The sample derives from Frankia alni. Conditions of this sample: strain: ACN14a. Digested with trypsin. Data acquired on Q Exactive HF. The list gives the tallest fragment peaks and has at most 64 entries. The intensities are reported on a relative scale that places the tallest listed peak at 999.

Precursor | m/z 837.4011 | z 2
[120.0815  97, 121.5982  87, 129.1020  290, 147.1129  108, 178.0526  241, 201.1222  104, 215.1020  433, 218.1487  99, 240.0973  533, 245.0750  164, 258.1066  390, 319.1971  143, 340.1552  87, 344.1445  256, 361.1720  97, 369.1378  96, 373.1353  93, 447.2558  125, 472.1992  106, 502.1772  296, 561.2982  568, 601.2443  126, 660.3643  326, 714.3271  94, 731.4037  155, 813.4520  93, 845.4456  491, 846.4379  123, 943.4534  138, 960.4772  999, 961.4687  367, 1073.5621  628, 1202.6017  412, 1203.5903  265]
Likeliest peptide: VDEQEIDNAVNQTAK - almost certain, 99%
Error: -1.6 ppm
Matched intensity: 82%
Bonds covered: 13 of 14
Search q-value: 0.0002
Protein: Nucleotide-binding protein FRAAL1054 (FRAAL1054, Q0RRU6)
Residues: 12-26
Organism: Frankia alni
Observed mass: 1672.788 Da
Residues whose order the peaks leave open: V1-D2
Interpreted peaks:
129.10 y1-H2O
147.11 y1
201.12 y2-NH3
215.10 b2
218.15 y2
240.10 int. EQ-H2O
245.08 int. DE
258.11 int. EQ
319.20 y3
344.14 b3
373.14 int. DEQ
447.26 y4
472.20 b4
502.18 int. DEQE
561.30 y5
601.24 b5
660.36 y6
714.33 b6
731.40 y7
845.45 y8
943.45 y9-NH3
960.48 y9
1073.56 y10
1202.60 y11